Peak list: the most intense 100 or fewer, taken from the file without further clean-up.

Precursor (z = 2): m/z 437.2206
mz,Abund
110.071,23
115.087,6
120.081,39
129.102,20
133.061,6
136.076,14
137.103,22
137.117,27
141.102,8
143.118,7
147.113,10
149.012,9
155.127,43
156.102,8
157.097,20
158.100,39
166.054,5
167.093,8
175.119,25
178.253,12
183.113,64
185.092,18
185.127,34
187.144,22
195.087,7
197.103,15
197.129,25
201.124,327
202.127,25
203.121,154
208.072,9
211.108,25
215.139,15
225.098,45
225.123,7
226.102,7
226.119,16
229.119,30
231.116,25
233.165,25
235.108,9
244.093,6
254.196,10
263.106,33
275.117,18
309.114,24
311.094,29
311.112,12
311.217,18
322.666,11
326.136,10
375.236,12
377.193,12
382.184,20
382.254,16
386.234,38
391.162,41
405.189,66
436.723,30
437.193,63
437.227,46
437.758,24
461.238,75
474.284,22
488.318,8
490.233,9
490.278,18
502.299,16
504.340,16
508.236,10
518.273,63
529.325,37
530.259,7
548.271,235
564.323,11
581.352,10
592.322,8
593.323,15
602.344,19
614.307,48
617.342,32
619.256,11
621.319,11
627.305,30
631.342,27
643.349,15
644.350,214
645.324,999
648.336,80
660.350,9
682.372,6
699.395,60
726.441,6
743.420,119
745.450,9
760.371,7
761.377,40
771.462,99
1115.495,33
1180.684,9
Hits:
  DIPSFER[Label:13C(6)15N(4)]: 90%
Formula: C32[13C]6H58N6[15N]4O13 | Calculated mass: 872.4268 Da | Precursor error: -0.1 ppm | Intensity explained: 43% | Cleavages seen: 4 of 6 | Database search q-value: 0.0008 | Protein: 26S proteasome non-ATPase regulatory subunit 8 (PSMD8, P48556) | Position in protein: 160-166 | Species: Homo sapiens | Precursor neutral mass: 872.427 Da | Order not fixed by the main ion series: D1-I2, F5-E6
Marked peaks:
185.127,y1
461.238,y3
548.271,y4
645.324,y5
229.119,b2
530.259,y4-H2O
211.108,b2-H2O
201.124,a2
157.097,internal-PS-CO
185.092,internal-PS
235.108,internal-SF
120.081,imm F
202.127,a2 M+1

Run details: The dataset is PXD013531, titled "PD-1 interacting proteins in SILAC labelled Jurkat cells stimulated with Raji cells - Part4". The sample derives from Homo sapiens. The digesting enzyme was trypsin. Instrument: Orbitrap Fusion Lumos. The peak lists were processed by MaxQuant, which moves fragments of known charge to their 1+ m/z.